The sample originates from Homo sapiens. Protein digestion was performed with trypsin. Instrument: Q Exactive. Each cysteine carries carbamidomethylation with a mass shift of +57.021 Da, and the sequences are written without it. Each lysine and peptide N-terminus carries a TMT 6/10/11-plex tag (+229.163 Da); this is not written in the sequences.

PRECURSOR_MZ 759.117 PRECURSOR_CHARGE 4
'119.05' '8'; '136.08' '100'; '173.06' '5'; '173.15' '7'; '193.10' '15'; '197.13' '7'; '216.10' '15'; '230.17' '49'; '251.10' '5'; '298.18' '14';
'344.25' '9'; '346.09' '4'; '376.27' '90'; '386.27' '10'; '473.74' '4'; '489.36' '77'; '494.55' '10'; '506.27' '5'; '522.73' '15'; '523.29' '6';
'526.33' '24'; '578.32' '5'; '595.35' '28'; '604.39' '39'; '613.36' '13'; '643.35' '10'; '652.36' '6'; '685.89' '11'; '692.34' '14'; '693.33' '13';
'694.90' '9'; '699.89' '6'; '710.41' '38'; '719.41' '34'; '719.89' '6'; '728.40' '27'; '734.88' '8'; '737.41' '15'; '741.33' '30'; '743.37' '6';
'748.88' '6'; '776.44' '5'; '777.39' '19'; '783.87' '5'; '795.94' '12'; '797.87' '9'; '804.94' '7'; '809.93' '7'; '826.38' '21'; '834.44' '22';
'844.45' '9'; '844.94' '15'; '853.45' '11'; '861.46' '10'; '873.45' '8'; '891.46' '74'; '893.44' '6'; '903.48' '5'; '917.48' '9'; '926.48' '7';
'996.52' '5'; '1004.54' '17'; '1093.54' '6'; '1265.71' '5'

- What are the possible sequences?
  1. RGT(ph)S(ph)PRPPEGGLGYSQLGDDDLK (confident)

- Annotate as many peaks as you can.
  y1 376.27, y2 489.36, y3 604.39, y4 719.41, y5 834.44, y6 891.46, y7 1004.54, b1 386.27, b6^2 522.73, b11^2 741.33, b11^3 494.55, b12^2 797.87, b13^2 826.38, y6-H2O 873.45, b3-H3PO4 526.33, b4-H3PO4 693.33, b6-H3PO4^2 473.74, b11-H3PO4^2 692.34, b12-H3PO4^2 748.88, b13-H3PO4^2 777.39, internal GD 173.06, internal SQ 216.10, internal YS 251.10, internal DDD 346.09, imm Y 136.08, cleaved tag 230.17